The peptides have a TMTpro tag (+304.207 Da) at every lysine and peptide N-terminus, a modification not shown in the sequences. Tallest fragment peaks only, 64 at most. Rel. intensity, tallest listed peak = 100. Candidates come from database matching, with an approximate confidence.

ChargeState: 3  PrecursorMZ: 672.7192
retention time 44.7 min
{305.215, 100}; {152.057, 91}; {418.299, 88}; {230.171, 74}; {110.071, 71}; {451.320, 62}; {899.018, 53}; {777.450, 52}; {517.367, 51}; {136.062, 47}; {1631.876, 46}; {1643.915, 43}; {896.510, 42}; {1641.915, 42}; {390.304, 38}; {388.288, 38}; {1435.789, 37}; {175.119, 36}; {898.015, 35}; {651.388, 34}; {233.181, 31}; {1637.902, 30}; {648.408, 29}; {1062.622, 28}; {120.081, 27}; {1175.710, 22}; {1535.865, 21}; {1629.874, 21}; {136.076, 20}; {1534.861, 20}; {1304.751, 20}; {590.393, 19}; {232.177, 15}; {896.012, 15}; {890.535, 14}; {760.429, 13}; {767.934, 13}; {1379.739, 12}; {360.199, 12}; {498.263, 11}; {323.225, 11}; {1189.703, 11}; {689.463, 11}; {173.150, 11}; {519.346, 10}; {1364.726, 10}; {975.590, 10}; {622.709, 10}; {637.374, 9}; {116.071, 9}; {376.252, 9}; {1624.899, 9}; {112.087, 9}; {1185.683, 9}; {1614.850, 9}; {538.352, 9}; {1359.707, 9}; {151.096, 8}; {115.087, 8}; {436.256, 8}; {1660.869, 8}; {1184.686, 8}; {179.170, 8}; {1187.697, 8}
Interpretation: LVMELSGEM(+15.99)VRK
Confidence in the match: very strong
Alternatives: none close
Bond coverage: 6 of 11; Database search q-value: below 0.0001; From protein: NADH dehydrogenase [ubiquinone] iron-sulfur protein 2, mitochondrial (NDUFS2, O75306); Position in protein: 97-108
What each peak is:
* 305.215 = whole tag
* 418.299 = b1
* 451.320 = y1
* 777.450 = b4
* 517.367 = b2
* 390.304 = a1
* 1435.789 = y10-64
* 651.388 = prec-64^3
* 648.408 = b3
* 1062.622 = y7-64
* 1175.710 = y8-64
* 1535.865 = y11-64 M+1
* 1534.861 = y11-64
* 1304.751 = y9-64
* 590.393 = y2-17
* 890.535 = b5
* 689.463 = y3-17
* 975.590 = y6-64
* 112.087 = imm R-17

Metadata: Sample origin: Homo sapiens. Experimental condition: strain: LNCaP; material: nuclear lysate. enzyme=trypsin. The mass spectrometer used was Orbitrap Exploris 480, with HCD as the fragmentation method.